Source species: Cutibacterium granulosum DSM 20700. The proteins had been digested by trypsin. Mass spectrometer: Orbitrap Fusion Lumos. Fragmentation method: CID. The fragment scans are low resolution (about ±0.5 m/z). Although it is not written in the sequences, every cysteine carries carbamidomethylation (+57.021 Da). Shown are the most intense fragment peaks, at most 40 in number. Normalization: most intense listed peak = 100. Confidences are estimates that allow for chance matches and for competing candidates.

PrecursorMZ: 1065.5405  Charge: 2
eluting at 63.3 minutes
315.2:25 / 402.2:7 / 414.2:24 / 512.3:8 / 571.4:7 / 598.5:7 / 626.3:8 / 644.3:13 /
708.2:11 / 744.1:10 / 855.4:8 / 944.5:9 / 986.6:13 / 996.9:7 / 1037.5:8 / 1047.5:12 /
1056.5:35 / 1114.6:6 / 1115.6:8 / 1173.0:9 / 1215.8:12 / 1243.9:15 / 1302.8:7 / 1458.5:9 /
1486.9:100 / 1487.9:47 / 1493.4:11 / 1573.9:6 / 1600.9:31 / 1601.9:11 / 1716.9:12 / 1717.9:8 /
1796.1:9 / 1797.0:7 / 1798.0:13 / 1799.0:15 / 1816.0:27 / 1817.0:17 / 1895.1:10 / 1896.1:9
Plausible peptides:
1. EITWNPSSTQMDAAALVPAK, fairly confident, 90%
Modifications: none
Formula: C93H148N24O31S
Monoisotopic mass: 2129.0463 Da
Explained intensity: 77%
Identified fragments:
y3	315.2
y4	414.2
b4-H2O	512.3
y6	598.5
b5-H2O	626.3
b5	644.3
y15++	744.1
y9	855.4
y18++	944.5
y10	986.6
precursor-H2O++	1056.5
y11	1114.6
y12	1215.8
y13	1302.8
y15	1486.9
y15 isotope	1487.9
y16	1600.9
y16 isotope	1601.9
b16	1716.9
b16 isotope	1717.9
b17-H2O	1798.0
b17	1816.0
b17 isotope	1817.0
b18-H2O	1895.1
b18-H2O isotope	1896.1